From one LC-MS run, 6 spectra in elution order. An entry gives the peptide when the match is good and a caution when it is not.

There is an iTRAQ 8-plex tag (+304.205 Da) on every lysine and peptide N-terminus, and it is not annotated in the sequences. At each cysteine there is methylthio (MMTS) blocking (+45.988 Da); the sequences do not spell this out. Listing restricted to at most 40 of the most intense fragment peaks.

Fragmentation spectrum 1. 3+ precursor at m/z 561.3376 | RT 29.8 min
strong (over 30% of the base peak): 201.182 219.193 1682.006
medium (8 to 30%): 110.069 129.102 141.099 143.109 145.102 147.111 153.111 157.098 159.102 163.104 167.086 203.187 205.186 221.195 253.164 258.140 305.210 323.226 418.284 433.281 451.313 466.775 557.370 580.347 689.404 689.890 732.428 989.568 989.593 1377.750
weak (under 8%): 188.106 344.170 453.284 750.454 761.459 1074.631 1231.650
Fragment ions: 451.313 is y1, 750.454 is y4, 466.775 is b5++, 989.568 is b6, 557.370 is b2-NH3, 1682.006 is p, 305.210 is whole tag
Match: LRETQGIEK
P(correct): 50%
Other contenders: another sequence or form, probability 50%

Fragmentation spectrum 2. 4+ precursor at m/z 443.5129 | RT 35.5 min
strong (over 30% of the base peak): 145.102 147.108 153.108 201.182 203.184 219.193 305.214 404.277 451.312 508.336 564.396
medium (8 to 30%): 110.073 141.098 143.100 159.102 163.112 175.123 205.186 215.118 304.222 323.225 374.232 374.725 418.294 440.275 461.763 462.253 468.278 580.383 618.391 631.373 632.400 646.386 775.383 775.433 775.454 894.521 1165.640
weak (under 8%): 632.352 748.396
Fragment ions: 451.312 is y1, 508.336 is y2, 646.386 is b3, 775.433 is b4, 461.763 is b5++, 632.352 is b8++, 618.391 is a3
Match: RANEFLEVGK
P(correct): 99%
Modifications: only the fixed ones
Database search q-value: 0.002
Taxon: Homo sapiens
Stretches of unproven order: R1-N3, L6-V8

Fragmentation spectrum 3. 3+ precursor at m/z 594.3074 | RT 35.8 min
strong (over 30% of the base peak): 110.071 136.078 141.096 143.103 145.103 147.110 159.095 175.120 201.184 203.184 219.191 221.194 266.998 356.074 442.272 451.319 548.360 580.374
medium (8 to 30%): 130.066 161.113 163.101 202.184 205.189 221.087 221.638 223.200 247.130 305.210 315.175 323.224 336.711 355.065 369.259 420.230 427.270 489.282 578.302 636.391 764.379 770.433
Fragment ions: no ion series assigned
Match: no reliable match

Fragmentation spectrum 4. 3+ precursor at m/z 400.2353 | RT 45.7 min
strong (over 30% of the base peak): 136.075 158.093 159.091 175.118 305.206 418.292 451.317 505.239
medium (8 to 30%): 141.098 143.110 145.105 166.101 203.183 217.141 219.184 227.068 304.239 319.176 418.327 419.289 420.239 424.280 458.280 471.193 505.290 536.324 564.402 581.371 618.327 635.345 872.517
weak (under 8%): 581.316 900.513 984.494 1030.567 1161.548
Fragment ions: 175.118 is y1, 319.176 is y3, 505.239 is y4, 618.327 is y5, 418.292 is b1, 581.371 is b2, 158.093 is y1-NH3, 136.075 is imm(Y), 159.091 is imm(W)
Match: LYIWSGR
P(correct): 30%
Other contenders: another sequence or form, probability 70%

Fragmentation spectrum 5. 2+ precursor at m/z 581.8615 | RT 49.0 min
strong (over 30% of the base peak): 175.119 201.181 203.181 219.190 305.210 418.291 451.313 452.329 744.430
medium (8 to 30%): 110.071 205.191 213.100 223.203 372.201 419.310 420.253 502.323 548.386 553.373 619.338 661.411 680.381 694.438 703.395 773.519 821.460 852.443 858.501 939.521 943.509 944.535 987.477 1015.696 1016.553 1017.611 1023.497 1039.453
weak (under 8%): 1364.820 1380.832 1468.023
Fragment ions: no ion series assigned
Match: no confident match

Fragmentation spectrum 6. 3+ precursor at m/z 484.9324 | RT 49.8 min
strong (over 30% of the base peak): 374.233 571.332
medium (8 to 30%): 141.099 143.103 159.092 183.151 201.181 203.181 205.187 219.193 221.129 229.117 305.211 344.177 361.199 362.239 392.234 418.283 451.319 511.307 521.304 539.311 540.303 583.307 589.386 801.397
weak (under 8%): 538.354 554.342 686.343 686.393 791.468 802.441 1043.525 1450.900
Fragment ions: 361.199 is y2, 571.332 is y4, 801.397 is y6, 539.311 is b2, 344.177 is y2-NH3, 1043.525 is y8-H2O, 521.304 is b2-H2O, 159.092 is imm(W), 305.211 is whole tag
Match: SFLDDPIWR
P(correct): 65%
Other contenders: another sequence or form, probability 35%

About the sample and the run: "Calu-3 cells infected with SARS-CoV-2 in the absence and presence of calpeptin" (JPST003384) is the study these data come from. Derived from Homo sapiens. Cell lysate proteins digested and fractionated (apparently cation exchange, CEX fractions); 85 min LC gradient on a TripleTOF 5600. Sample conditions: strain: Calu-3; material: cells. The digest was prepared with trypsin. Source instrument: TripleTOF 5600.